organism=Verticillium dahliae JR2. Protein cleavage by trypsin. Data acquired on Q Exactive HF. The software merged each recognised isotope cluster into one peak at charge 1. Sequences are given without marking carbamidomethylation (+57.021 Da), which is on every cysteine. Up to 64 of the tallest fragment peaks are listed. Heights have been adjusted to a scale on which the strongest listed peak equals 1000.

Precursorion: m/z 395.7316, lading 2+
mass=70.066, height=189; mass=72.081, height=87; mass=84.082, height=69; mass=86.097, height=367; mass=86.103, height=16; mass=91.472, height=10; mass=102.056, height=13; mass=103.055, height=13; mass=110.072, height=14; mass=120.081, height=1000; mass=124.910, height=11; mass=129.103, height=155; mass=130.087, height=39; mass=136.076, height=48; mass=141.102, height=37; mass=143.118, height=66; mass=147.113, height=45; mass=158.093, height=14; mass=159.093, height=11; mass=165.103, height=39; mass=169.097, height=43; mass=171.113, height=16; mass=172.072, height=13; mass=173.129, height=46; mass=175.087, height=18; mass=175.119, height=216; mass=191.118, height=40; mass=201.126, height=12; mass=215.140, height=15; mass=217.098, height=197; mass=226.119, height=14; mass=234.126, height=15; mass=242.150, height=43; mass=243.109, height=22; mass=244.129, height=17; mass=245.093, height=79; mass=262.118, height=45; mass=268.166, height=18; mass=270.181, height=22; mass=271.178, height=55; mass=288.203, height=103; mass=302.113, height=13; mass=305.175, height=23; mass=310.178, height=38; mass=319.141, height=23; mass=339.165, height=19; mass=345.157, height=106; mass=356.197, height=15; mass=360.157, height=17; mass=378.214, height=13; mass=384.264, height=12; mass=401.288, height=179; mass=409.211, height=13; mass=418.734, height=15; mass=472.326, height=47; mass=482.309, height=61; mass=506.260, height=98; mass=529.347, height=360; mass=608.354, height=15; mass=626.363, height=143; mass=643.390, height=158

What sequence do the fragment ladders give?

The 2+ precursor at m/z 395.7316 corresponds to a neutral mass of 789.449 Da.

Reading the y ions from the C-terminus, with water plus a proton (19.018) as the start:
y1 175.119: +156.101 = R
y2 288.203: +113.084 = L/I
y3 401.288: +113.085 = L/I
y4 472.326: +71.038 = A
y5 529.347: +57.021 = G
y6 643.390: +114.043 = N
MH+ - last y ion: 147.07 = F

b series from the N-terminal end, starting value H+ (1.007):
b2 262.118: +261.111 = possibly F + N
b3 319.141: +57.023 = G

The sequence assigned to this spectrum is FNGALLR, and its computed mass is 789.450 Da. The ladders do not distinguish L from I.

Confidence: 0.99
Marked peaks:
| m/z | ion |
|---|---|
| 86.10 | imm(L/I) |
| 120.08 | imm(F) |
| 158.09 | y1-NH3 |
| 172.07 | NG internal |
| 175.12 | y1 |
| 234.13 | a2 |
| 242.15 | GAL internal |
| 243.11 | NGA internal |
| 245.09 | b2-NH3 |
| 262.12 | b2 |
| 271.18 | y2-NH3 |
| 288.20 | y2 |
| 302.11 | b3-NH3 |
| 319.14 | b3 |
| 356.20 | NGAL internal |
| 384.26 | y3-NH3 |
| 401.29 | y3 |
| 472.33 | y4 |
| 529.35 | y5 |
| 626.36 | y6-NH3 |
| 643.39 | y6 |